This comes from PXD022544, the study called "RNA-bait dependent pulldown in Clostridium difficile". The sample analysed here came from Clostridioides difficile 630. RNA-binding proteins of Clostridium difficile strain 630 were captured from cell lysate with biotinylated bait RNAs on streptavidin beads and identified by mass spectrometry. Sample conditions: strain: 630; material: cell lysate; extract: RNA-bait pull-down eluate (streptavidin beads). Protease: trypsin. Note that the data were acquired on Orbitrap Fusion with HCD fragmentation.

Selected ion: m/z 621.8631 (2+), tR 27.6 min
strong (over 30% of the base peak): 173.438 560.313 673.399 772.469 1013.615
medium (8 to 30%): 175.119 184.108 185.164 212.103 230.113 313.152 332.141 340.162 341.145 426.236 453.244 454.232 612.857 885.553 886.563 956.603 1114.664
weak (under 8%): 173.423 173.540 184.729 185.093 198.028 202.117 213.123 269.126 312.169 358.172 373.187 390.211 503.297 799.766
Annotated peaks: 175.119 is y1; 390.211 is y3; 503.297 is y4; 560.313 is y5; 673.399 is y6; 772.469 is y7; 885.553 is y8; 956.603 is y9; 1013.615 is y10; 1114.664 is y11; 230.113 is b2; 358.172 is b4; 373.187 is y3-NH3; 212.103 is b2-H2O; 269.126 is b3-H2O; 340.162 is b4-H2O; 341.145 is b4-NH3; 453.244 is b5-H2O; 454.232 is b5-NH3; 202.117 is a2; 612.857 is precursor-H2O²⁺; 886.563 is y8+i
Best match: QTGAIVIGISQR, 0.99
Elemental formula: C53H95N17O17
Calculated mass: 1241.7092 Da
Mass error: +2.0 ppm
Cleavages seen: 10 of 11
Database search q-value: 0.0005
Protein match: DNA integrity scanning protein DisA (disA, Q18CB2)
Protein positions: 116-127
Observed mass: 1241.712 Da